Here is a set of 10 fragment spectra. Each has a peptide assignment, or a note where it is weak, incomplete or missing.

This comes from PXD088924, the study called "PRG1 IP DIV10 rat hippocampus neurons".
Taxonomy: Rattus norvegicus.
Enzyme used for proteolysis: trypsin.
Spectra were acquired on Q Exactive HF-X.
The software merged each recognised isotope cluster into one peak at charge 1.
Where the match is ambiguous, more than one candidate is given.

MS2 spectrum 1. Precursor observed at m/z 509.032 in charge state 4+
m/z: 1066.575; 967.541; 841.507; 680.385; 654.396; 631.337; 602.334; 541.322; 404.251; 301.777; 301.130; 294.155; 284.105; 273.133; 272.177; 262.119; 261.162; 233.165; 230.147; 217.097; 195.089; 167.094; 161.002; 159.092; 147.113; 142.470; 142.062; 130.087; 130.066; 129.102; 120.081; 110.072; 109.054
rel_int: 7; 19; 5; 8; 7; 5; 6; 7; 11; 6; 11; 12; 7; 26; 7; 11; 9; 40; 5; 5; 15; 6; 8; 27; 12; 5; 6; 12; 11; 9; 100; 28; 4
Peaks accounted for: 147.113: y1 +K, 404.251: y4 +SAV, 654.396: y6 +LH, 967.541: y9 +NQA, 602.334: y11²⁺ +HV, 680.385: y13²⁺ +VG, 261.162: b2 +LF, 1066.575: b9, 129.102: y1-H2O, 130.087: y1-NH3, 233.165: a2, 167.094: int(GH-CO), 195.089: int(GH), 262.119: int(FN), 273.133: int(NW-CO), 294.155: int(VGH), 301.130: int(NW), 110.072: immonium H, 120.081: immonium F, 159.092: immonium W
Proposed peptide: LFNWIVGHVNQALHSAVK (90%)
Protein: Unconventional myosin-Va (Myo5a, Q9QYF3)
Taxon: Rattus norvegicus

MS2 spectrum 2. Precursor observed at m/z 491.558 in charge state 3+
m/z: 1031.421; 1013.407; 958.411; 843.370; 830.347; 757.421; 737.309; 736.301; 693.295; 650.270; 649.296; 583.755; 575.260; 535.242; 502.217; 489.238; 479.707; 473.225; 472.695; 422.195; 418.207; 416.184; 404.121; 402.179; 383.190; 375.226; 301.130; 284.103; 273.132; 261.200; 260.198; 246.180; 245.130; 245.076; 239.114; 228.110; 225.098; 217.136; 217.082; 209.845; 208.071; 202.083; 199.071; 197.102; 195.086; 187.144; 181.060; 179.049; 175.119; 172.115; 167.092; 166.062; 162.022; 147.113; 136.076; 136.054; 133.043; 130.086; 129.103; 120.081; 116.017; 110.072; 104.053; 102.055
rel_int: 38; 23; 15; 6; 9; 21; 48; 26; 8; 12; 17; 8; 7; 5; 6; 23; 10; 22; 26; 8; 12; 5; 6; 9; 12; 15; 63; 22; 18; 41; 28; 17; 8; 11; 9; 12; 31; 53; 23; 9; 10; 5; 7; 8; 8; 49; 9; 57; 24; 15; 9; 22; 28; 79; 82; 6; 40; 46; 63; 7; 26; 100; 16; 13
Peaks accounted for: none made
Proposed peptide: none found

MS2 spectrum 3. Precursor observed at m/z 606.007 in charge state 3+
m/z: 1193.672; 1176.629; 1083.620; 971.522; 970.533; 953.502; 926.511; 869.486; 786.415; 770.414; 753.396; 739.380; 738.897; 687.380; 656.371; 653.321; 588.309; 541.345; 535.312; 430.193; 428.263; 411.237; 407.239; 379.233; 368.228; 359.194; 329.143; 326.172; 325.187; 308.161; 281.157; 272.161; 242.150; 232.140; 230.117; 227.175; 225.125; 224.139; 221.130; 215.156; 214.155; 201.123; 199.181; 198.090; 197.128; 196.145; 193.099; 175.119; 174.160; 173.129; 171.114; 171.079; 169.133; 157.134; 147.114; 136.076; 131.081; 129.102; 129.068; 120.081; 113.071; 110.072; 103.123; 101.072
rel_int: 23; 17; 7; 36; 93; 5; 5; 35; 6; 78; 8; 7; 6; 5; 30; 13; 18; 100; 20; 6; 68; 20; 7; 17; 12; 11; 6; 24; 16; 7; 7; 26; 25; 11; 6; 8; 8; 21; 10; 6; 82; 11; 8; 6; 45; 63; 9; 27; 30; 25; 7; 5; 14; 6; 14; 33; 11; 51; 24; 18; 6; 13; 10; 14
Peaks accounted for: none made
Proposed peptide: unassigned

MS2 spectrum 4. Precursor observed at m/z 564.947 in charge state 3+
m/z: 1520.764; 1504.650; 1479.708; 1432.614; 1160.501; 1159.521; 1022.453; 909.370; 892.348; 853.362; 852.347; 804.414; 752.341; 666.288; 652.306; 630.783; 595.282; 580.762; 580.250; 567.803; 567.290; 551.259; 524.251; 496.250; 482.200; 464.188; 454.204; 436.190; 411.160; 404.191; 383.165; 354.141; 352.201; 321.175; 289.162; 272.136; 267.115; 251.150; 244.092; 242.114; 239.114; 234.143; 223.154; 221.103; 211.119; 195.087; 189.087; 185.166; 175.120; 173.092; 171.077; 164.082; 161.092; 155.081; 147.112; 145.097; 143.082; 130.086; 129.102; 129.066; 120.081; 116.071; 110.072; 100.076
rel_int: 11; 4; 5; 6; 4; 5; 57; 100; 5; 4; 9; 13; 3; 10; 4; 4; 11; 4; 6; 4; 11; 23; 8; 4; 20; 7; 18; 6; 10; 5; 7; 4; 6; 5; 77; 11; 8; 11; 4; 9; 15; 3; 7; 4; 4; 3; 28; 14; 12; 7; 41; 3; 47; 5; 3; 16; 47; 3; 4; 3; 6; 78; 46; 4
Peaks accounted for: none made
Proposed peptide: unassigned

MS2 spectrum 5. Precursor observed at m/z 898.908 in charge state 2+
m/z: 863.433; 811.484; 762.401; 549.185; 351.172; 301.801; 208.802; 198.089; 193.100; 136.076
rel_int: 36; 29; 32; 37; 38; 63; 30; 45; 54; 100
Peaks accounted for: 762.401: y6
Proposed peptide: EGFDESEIQEARQMK (55%); anything else (45%)

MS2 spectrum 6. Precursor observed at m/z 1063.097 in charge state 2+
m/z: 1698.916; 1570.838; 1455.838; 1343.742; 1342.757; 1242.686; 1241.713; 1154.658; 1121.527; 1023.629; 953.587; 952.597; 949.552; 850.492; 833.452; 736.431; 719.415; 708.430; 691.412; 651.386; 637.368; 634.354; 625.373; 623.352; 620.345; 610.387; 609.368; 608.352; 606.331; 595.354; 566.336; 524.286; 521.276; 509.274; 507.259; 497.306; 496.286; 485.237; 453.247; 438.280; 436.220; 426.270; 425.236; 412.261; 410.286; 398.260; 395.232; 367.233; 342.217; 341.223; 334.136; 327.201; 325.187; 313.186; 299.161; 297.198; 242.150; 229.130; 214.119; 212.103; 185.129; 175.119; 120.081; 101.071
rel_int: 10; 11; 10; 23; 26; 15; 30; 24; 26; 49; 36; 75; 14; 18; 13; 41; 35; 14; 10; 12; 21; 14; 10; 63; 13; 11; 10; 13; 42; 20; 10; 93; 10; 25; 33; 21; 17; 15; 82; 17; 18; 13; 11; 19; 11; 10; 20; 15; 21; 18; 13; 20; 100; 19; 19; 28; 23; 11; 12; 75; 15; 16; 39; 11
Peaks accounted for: none made
Proposed peptide: unknown

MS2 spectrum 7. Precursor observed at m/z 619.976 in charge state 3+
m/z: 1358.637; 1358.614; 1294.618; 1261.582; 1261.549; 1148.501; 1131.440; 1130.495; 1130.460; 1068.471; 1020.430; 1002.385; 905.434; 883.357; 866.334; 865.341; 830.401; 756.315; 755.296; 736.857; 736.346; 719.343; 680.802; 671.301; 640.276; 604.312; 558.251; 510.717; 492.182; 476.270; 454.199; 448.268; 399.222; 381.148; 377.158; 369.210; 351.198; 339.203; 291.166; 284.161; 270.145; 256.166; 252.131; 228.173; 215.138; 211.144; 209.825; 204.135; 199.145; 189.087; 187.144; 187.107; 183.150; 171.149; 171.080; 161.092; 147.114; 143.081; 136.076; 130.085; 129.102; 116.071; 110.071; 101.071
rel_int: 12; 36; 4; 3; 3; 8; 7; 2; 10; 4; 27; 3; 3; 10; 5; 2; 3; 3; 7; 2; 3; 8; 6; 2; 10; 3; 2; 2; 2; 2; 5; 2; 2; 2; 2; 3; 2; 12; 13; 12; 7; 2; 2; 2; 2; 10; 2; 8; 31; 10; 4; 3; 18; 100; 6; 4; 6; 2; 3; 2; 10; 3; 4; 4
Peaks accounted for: none made
Proposed peptide: no peptide assigned

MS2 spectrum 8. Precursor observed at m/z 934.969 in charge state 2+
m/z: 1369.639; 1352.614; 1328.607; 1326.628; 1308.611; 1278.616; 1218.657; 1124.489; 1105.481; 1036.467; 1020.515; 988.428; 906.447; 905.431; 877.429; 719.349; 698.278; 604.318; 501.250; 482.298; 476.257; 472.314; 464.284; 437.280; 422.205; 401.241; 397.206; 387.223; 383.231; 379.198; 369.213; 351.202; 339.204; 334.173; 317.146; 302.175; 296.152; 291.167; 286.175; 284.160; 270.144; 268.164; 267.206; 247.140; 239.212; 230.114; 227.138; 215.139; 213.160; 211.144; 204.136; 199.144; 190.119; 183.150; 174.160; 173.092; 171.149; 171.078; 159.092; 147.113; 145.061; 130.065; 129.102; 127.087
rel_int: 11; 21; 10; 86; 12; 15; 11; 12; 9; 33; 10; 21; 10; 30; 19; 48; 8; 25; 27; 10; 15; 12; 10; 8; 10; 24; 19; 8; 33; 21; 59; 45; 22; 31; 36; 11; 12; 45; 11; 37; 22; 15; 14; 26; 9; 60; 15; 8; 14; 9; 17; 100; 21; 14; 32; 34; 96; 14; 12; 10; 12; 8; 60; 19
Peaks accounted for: none made
Proposed peptide: not identified

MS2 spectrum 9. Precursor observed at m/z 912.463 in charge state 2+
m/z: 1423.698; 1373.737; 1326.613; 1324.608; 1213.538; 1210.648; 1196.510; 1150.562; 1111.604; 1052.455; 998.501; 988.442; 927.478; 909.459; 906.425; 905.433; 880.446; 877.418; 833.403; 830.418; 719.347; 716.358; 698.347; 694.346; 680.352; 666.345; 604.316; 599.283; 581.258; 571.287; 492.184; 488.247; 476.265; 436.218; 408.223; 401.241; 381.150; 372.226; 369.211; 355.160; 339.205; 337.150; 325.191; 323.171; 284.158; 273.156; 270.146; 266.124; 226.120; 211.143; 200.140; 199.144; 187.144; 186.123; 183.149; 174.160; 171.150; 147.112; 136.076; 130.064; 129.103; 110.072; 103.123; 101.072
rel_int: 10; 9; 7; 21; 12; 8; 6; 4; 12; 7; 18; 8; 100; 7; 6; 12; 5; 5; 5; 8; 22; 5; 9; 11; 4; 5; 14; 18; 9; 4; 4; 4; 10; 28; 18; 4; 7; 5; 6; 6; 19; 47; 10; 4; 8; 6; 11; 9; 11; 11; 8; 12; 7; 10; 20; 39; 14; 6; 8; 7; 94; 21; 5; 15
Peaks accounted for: none made
Proposed peptide: no peptide assigned

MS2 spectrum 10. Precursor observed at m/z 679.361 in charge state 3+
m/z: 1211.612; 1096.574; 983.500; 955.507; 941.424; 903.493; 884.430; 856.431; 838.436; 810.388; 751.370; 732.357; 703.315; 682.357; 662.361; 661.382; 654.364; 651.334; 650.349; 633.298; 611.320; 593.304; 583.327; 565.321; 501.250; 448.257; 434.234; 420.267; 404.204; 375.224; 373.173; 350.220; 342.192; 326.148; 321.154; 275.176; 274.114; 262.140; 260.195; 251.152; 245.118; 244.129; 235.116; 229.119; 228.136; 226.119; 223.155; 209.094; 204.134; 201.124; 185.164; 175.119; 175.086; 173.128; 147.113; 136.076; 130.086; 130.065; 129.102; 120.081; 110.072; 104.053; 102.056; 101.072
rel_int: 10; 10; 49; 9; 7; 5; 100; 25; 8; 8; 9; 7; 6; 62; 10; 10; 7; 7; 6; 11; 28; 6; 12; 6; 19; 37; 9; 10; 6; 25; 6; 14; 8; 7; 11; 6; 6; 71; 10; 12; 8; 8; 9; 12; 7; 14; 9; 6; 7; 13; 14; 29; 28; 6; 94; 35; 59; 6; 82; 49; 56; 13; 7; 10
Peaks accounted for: none made
Proposed peptide: none found